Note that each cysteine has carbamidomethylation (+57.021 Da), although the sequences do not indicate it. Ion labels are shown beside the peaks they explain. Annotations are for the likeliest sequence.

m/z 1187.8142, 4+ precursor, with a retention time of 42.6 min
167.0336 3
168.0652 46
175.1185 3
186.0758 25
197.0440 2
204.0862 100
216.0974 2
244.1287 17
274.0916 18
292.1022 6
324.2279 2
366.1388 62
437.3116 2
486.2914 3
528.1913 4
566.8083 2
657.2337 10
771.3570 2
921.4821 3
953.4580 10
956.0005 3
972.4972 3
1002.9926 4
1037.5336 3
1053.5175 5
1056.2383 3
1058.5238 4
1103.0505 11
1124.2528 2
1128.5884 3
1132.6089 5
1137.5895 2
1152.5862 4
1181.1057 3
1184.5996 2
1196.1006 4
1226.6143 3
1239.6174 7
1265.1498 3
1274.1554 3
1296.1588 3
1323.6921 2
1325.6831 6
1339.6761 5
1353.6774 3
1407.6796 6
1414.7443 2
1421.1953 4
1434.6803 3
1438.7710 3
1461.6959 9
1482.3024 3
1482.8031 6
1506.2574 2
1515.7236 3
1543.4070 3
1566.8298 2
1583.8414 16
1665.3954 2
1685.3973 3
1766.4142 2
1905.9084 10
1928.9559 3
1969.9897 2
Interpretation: not identified

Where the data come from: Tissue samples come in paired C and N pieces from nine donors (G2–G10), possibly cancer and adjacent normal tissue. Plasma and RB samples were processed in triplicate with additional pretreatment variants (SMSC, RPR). Conditions of this sample: material: plasma. The digestion used trypsin. Fragmentation by HCD.